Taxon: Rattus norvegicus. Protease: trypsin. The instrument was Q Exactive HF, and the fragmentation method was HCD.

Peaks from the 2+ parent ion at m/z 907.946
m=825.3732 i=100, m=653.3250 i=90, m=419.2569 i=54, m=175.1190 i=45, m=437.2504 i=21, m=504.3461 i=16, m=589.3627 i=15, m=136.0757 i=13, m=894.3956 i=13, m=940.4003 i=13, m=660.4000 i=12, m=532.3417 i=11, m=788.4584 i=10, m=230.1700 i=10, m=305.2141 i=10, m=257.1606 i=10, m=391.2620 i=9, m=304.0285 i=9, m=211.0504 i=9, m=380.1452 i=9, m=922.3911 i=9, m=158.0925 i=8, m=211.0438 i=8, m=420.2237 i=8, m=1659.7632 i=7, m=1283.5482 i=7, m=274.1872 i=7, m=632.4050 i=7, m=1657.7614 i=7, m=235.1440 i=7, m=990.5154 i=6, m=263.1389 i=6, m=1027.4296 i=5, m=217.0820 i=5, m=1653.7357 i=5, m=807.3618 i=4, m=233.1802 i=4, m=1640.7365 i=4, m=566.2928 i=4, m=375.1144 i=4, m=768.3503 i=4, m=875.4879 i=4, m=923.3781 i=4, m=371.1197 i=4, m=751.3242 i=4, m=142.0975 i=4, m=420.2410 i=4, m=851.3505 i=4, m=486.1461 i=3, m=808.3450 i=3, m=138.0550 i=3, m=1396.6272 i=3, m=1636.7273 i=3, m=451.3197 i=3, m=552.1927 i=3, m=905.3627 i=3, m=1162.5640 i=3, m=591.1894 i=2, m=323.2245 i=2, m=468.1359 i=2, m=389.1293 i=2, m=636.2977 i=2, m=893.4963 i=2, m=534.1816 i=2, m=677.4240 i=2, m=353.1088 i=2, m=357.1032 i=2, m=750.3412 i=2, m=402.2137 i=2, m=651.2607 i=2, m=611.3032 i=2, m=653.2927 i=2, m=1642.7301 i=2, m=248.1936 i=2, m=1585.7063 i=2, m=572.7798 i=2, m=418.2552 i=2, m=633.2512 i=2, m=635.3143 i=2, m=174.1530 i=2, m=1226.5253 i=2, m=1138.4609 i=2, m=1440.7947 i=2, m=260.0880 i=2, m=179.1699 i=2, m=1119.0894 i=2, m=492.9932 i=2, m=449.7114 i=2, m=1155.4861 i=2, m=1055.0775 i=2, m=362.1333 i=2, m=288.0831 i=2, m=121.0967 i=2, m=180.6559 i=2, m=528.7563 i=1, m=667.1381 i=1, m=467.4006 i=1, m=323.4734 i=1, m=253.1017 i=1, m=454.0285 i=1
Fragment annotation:
175.1190  y1 +R
274.1872  y2 +V
437.2504  y3 +Y
566.2928  y4 +E
653.3250  y5 +S
768.3503  y6 +D
825.3732  y7 +G
940.4003  y8 +N(deam)
1027.4296  y9 +S
1155.4861  y10 +Q
1226.5253  y11 +A
1283.5482  y12 +G
1396.6272  y13 +I
419.2569  b1 +(tmtpro)-N
532.3417  b2 +I
589.3627  b3 +G
660.4000  b4 +A
788.4584  b5 +Q
875.4879  b6 +S
990.5154  b7 +N(deam)
1162.5640  b9 +GD
158.0925  y1-NH3
257.1606  y2-NH3
420.2237  y3-NH3
635.3143  y5-H2O
636.2977  y5-NH3
750.3412  y6-H2O
751.3242  y6-NH3
807.3618  y7-H2O
808.3450  y7-NH3
922.3911  y8-H2O
923.3781  y8-NH3
1138.4609  y10-NH3
391.2620  a1
504.3461  a2
632.4050  a4
217.0820  int(SE)
235.1440  int(YV-CO)
260.0880  int(SN(deam)G)
263.1389  int(YV)
288.0831  int(N(deam)GD)
362.1333  int(SEY-H2O)
375.1144  int(SN(deam)GD)
380.1452  int(SEY)
389.1293  int(GDSE)
136.0757  imm(Y)
305.2141  cleaved tag
Matches:
1. (tmtpro)-NIGAQSN(deam)GDSEYVR	near certain, 99%
Elemental formula: C69[13C]7H120N20[15N]2O29 | Share of listed intensity explained: 77% | Bonds covered: 13 of 13 | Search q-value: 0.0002 | Source protein: Cytochrome P450 4V2 (Cyp4v2, A2RRT9) | Organism: Rattus norvegicus | Observed mass: 1813.877 Da | Residues the ladder does not order: none